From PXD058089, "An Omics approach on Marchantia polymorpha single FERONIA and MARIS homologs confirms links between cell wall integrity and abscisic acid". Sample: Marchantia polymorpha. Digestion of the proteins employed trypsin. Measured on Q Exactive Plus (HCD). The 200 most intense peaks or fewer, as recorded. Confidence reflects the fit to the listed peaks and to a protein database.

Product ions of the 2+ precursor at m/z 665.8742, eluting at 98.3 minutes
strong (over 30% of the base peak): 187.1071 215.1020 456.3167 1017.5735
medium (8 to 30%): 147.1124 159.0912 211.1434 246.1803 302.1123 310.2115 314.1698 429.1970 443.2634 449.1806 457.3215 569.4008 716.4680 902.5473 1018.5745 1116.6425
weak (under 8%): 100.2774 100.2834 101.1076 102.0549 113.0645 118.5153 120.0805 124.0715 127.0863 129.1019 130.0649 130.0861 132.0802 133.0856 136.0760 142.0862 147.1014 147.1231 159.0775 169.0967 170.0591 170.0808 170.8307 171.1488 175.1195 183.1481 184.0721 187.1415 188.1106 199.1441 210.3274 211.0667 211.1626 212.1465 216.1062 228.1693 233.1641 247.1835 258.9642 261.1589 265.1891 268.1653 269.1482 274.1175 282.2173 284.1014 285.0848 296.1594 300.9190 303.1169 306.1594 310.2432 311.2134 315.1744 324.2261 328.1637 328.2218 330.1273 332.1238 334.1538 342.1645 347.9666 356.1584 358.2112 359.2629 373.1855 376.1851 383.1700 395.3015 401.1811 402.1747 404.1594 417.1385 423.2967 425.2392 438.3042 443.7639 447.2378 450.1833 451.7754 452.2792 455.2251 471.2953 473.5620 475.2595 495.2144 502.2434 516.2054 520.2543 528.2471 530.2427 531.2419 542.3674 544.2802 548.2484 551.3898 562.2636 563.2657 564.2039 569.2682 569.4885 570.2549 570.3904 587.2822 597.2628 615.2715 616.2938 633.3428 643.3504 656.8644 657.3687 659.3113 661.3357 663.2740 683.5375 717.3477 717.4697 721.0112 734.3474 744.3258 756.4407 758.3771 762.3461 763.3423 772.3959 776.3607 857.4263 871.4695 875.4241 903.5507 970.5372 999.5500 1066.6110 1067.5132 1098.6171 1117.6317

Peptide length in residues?
11 amino acid residues.

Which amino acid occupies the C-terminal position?
It is lysine (K).

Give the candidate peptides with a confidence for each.
#1 DVVDWFIPLVK [99%]

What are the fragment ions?
101.1076 K immonium
120.0805 F immonium
129.1019 y1-H2O
130.0861 y1-NH3
147.1124 y1
159.0912 W immonium
171.1488 VV-CO internal
183.1481 IP-CO internal
187.1071 a2
188.1106 a2 13C
199.1441 VV internal
211.1434 IP internal
212.1465 IP internal 13C
215.1020 b2
216.1062 b2 13C
228.1693 y2-H2O
233.1641 FI-CO internal
246.1803 y2
247.1835 y2 13C
261.1589 FI internal
274.1175 DW-CO internal
296.1594 b3-H2O
302.1123 DW internal
303.1169 DW internal 13C
306.1594 WF-CO internal
310.2115 PLV internal
311.2134 PLV internal 13C
314.1698 b3
315.1744 b3 13C
324.2261 IPL internal
334.1538 WF internal
358.2112 FIP internal
359.2629 y3
401.1811 VDW internal
423.2967 IPLV internal
429.1970 b4
438.3042 y4-H2O
443.2634 y7-NH3²⁺
443.7639 y7-NH3²⁺ 13C
447.2378 WFI internal
449.1806 DWF internal
450.1833 DWF internal 13C
451.7754 y7²⁺
452.2792 y7²⁺ 13C
456.3167 y4
457.3215 y4 13C
471.2953 FIPL internal
548.2484 VDWF internal
562.2636 DWFI internal
563.2657 DWFI internal 13C
569.4008 y5
587.2822 a5
597.2628 b5-H2O
615.2715 b5
656.8644 parent-H2O²⁺
657.3687 parent-H2O²⁺ 13C
716.4680 y6
717.4697 y6 13C
734.3474 a6
744.3258 b6-H2O
762.3461 b6
875.4241 b7
902.5473 y7
903.5507 y7 13C
1017.5735 y8
1018.5745 y8 13C
1116.6425 y9

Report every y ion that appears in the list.
y1, y2, y3, y4, y5, y6, y7, y8 and y9.

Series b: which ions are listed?
b2, b3, b4, b5, b6 and b7.